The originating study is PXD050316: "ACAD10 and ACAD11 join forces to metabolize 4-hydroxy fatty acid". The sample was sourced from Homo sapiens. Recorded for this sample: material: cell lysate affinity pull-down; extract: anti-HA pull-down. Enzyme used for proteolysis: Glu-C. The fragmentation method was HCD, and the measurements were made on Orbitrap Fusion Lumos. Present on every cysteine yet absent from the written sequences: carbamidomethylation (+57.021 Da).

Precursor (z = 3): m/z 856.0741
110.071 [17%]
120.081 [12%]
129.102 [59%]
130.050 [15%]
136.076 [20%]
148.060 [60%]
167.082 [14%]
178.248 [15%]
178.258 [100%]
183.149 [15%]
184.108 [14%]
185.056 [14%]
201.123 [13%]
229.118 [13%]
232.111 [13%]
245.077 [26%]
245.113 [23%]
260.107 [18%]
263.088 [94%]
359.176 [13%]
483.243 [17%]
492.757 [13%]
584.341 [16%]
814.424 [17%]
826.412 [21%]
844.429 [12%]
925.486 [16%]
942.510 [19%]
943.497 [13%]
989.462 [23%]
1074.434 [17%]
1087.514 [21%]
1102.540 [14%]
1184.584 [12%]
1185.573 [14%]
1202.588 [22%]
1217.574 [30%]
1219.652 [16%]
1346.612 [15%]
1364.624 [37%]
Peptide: QMVAAKDVVMEPTMKTLSDDLDE (high)
Formula: C107H180N26O40S3 | Monoisotopic mass: 2565.2012 Da | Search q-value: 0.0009 | Protein's organism: Homo sapiens | Precursor neutral mass: 2565.200 Da | Order not fixed by the main ion series: Q1-M2, A4-V9, M10-E11, P12-L21
Annotated peaks:
130.050  y1-H2O
148.060  y1
201.123  int. LS
229.118  int. DL
232.111  a2
245.077  y2-H2O
260.107  b2
263.088  y2
359.176  b3
483.243  b5-H2O
826.412  b8-NH3
925.486  b9-NH3
942.510  b9
1087.514  b20-NH3 2+
1184.584  b11-H2O
1185.573  b11-NH3
1202.588  b11
1346.612  y12-H2O
1364.624  y12